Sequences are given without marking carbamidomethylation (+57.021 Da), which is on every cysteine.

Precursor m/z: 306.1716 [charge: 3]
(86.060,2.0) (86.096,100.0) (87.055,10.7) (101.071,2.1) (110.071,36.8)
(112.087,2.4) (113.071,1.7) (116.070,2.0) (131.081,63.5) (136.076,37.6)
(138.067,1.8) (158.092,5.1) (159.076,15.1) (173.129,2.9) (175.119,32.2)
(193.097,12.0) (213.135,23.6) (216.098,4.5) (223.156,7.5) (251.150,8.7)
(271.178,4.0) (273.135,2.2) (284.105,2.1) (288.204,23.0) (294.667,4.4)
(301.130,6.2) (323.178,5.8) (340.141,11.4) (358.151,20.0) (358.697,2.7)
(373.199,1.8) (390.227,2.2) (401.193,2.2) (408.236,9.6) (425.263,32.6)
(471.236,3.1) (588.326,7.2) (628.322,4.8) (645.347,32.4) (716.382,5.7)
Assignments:
175.12,y(1) +R
288.20,y(2) +L
425.26,y(3) +H
213.14,y(3)^2
588.33,y(4) +Y
294.67,y(4)^2
645.35,y(5) +G
323.18,y(5)^2
716.38,y(6) +A
358.70,y(6)^2
158.09,y(1)-NH3
271.18,y(2)-NH3
408.24,y(3)-NH3
628.32,y(5)-NH3
173.13,a(2)
131.08,internal SA-CO
159.08,internal SA
216.10,internal SAG
223.16,internal HL-CO
251.15,internal HL
273.14,internal YH-CO
301.13,internal YH
358.15,internal GYH
471.24,internal GYHL
86.10,imm(L/I)
110.07,imm(H)
112.09,imm(R-NH3)
136.08,imm(Y)
First choice: ISAGYHLR
Certainty: secure, 99%
Other contenders: nothing close
Calculated monoisotopic mass: 915.4926 Da
Precursor mass error: +0.3 ppm
Explained intensity: 91%
Observed mass: 915.493 Da
Residues the ladder does not order: I1-S2

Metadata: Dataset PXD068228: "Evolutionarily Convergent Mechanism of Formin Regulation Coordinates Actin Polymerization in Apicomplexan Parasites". Sample origin: Toxoplasma gondii ME49. The sample: strain: ME49; extract: in-gel tryptic digest. The proteins had been digested by trypsin. The instrument was Orbitrap Eclipse.